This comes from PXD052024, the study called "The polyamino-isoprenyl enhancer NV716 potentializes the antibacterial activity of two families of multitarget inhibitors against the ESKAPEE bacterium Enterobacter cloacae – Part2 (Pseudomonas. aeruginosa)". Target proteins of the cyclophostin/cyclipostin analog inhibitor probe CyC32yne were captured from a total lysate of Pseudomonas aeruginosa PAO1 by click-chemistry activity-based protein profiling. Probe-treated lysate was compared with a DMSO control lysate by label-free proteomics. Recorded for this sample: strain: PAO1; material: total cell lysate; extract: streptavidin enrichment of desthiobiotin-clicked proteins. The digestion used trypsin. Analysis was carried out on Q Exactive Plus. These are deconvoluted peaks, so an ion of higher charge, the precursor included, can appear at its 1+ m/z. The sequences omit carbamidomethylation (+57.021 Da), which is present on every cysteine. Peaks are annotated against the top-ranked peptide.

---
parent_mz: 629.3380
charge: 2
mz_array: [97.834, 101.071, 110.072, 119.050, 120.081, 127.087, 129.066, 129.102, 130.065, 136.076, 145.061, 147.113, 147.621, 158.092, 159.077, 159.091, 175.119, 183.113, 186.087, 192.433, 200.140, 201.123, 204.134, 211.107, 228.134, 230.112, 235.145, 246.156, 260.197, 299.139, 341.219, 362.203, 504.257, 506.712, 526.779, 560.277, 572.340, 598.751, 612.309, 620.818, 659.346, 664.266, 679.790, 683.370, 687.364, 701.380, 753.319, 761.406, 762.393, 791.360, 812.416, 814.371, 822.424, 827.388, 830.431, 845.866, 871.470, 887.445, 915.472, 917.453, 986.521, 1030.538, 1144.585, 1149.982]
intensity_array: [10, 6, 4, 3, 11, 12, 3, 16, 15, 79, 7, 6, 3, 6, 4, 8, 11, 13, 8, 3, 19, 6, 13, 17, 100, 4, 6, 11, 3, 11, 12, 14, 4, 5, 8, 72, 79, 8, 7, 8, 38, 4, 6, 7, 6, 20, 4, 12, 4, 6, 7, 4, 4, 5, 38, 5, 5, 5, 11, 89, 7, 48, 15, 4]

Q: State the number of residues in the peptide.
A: The peptide is 12 residues long.

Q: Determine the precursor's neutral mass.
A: The m/z less the proton mass (1.00728), all multiplied by 2, is 1256.661 Da.

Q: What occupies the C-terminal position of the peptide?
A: It is lysine (K).

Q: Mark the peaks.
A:
- y1, 147.11
- y2, 204.13
- y4, 362.20
- y6, 572.34
- y7, 701.38
- y8, 830.43
- y9, 917.45
- y10, 1030.54
- y11, 1144.59
- b2, 228.13
- b3, 341.22
- y1-H2O, 129.10
- y7-H2O, 683.37
- y8-H2O, 812.42
- b2-NH3, 211.11
- a2, 200.14
- p-NH3^2+, 620.82
- internal GT, 159.08
- internal LS-H2O, 183.11
- internal LS, 201.12

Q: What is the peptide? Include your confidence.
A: INLSEEPLGTGK (0.99)

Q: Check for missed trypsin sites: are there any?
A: None present.

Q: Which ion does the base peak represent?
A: What appears at m/z 228.134 is b2, namely the first 2 residues (IN), charge 1+.